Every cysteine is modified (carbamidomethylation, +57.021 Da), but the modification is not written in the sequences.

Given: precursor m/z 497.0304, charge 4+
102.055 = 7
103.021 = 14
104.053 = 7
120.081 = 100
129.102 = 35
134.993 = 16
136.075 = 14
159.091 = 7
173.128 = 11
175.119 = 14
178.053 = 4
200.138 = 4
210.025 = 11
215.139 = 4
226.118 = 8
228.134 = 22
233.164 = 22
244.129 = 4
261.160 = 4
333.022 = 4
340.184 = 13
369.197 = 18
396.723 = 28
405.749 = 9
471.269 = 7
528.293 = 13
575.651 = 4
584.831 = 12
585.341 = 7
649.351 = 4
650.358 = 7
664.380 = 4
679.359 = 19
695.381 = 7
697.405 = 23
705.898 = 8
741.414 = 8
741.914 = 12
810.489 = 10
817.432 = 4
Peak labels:
175.119 y1 +R
369.197 y3 +GH
697.405 y6 +SLK
810.489 y7 +L
405.749 y7^2+
471.269 y8^2+ +M
528.293 y9^2+ +N
584.831 y10^2+ +L
649.351 y11^2+ +E
705.898 y12^2+ +L
741.414 y13^2+ +A
575.651 y15^3+ +DK
261.160 b2 +FL
817.432 b7
244.129 b4-17^2+
679.359 b12-18^2+
233.164 a2
200.138 internal-KA
228.134 internal-LN
102.055 E immonium
104.053 M immonium
120.081 F immonium
741.914 y13^2+ isotope
Peptide call: FLDKALELNMLSLKGHR [99%]
Mods: none
Intensity explained: 64%
Cleavages seen: 11 of 16
Protein match: Phosphoserine aminotransferase (PSAT1, Q9Y617)

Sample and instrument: This one is from Homo sapiens. Sample conditions: material: UPS1 protein standard spike-in; dose: 100 fmol UPS1; method: Q Exactive shotgun LC-MS/MS. Digested with trypsin. Fragmented by HCD.